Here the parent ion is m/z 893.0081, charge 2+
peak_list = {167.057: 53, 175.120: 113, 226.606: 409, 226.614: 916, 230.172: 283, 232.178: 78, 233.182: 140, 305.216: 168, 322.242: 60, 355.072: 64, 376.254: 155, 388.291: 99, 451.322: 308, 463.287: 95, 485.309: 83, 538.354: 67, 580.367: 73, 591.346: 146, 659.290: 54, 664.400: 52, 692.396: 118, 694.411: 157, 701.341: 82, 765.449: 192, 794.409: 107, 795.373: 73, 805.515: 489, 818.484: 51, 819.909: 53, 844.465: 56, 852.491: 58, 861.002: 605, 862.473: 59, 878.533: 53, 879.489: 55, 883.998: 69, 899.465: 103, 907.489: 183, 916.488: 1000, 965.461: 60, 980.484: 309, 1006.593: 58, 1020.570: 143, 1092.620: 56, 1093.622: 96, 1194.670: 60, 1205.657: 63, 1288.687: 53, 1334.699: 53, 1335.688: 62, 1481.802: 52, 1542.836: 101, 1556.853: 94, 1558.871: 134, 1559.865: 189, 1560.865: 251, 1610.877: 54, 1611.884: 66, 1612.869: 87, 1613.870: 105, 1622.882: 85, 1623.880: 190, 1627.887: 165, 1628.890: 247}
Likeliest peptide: [TMTpro]-ASQTSQLANEK[TMTpro]
How sure: very high, 99%
Mods: a TMTpro tag on the N-terminus and a TMTpro tag on K11; Chemical formula: C63[13C]14H131N17[15N]4O26; Calculated monoisotopic mass: 1783.9925 Da; Share of listed intensity explained: 23%; Protein's organism: Mus musculus; Neutral mass: 1784.002 Da; Order taken from the database: none
Annotated peaks: 451.322 = y1; 580.367 = y2; 694.411 = y3; 765.449 = y4; 878.533 = y5; 1006.593 = y6; 1093.622 = y7; 1194.670 = y8; 376.254 = b1; 463.287 = b2; 591.346 = b3; 692.396 = b4; 907.489 = b6; 1020.570 = b7; 1205.657 = b9; 1334.699 = b10; 664.400 = a4; 879.489 = a6; 883.998 = precursor-H2O^2+; 305.216 = intact tag

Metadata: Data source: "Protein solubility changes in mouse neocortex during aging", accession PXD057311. Sampled organism(s): Mus musculus. Recorded for this sample: run type: fraction series; material: neocortex; fraction: basic pH fraction 64. Digestion: trypsin. Acquired on Orbitrap Exploris 480 with HCD.